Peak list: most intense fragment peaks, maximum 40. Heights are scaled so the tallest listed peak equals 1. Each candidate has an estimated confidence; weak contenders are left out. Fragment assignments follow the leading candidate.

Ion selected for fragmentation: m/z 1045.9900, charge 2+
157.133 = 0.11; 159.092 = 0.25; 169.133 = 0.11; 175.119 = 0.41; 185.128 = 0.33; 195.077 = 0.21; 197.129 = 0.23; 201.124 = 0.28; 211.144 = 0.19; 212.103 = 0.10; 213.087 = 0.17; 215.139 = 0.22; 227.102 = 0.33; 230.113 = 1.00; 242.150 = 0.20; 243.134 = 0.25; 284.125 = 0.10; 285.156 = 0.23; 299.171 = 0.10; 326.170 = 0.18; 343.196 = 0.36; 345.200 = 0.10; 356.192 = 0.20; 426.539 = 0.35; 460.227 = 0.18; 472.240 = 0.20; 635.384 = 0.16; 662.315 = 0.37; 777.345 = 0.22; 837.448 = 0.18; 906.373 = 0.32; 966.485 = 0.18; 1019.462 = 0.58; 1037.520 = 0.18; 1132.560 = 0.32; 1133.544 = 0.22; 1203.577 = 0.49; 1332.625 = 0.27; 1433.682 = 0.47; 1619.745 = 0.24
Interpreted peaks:
| m/z | ion |
|---|---|
| 175.119 | y1 +R |
| 662.315 | y5 |
| 777.345 | y6 +D |
| 906.373 | y7 +E |
| 1019.462 | y8 +L |
| 1132.560 | y9 +I |
| 1203.577 | y10 +A |
| 1332.625 | y11 +E |
| 1433.682 | y12 +T |
| 1619.745 | y13 +W |
| 230.113 | b2 +TQ |
| 343.196 | b3 +L |
| 472.240 | b4 +E |
| 212.103 | b2-H2O |
| 213.087 | b2-NH3 |
| 326.170 | b3-NH3 |
| 157.133 | AI-CO internal |
| 185.128 | AI internal |
| 215.139 | LE-CO internal |
| 242.150 | QL internal |
| 243.134 | LE internal |
| 159.092 | immonium W |
Peptide: TQLEWTEAILEDEQTQ(deam)R (possible, 55%); else TQLEWTEAILEDEQ(deam)TQR (unlikely, 30%)
Protein's organism: Homo sapiens; Neutral mass: 2089.965 Da

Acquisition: The sample is from Homo sapiens. Experimental condition: material: eutopic endometrial stromal cells; clinical group: control (no endometriosis); method: SILAC spike-in standard, Q Exactive LC-MS/MS. Proteins were digested with trypsin. Fragmentation method: HCD.